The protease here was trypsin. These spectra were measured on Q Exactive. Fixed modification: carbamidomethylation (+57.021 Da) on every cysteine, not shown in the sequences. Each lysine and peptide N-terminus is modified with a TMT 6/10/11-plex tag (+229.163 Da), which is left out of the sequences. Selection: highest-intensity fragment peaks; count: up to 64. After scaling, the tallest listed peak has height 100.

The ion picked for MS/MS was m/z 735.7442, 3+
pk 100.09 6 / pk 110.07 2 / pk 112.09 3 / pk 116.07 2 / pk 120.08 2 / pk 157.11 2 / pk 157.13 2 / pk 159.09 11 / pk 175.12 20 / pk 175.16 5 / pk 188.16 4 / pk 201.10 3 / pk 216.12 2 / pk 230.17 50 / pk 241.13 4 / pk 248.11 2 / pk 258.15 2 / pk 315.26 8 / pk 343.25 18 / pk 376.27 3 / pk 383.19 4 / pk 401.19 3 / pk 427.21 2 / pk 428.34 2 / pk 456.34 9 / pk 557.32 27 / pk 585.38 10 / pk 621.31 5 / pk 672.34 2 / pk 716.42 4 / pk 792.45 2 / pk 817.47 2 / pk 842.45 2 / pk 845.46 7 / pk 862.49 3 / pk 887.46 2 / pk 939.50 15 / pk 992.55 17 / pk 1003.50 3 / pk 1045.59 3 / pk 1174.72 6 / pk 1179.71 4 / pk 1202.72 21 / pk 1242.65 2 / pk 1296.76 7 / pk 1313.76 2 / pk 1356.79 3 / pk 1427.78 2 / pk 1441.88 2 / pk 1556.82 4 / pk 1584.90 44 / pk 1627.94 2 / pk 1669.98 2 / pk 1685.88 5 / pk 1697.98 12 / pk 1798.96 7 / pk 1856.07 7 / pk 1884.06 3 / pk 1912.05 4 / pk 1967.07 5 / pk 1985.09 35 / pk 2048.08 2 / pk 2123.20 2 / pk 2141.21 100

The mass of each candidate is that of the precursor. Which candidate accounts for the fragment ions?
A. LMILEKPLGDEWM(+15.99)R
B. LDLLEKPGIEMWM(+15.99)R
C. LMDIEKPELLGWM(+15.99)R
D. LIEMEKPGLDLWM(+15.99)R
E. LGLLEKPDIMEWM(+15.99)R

Best fit: D

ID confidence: very likely
Next best: LIEMEKPGLDLW(+15.99)MR [long shot]
Fragment assignments for the leading candidate:
  230.17 tag ion
  1584.90 b10
  557.32 y4-CH4SO
  1202.72 b6
  175.12 y1
  343.25 b1
  939.50 y8-CH4SO
  1697.98 b11
  159.09 immonium W
  585.38 b3
  456.34 b2
  315.26 a1
  1856.07 a12
  845.46 b5
  1296.76 y9-CH4SO
  1798.96 y13-CH4SO
  1174.72 a6
  621.31 y4
  1685.88 y12-CH4SO
  716.42 b4
  383.19 internal PGLD
  1884.06 b12
  1356.79 b8
  112.09 immonium R-NH3
  1003.50 y8
  258.15 y2-CH4SO
  672.34 y5-CH4SO
  157.11 y1-H2O
  1669.98 a11
  428.34 a2
  817.47 a5
  842.45 y7-CH4SO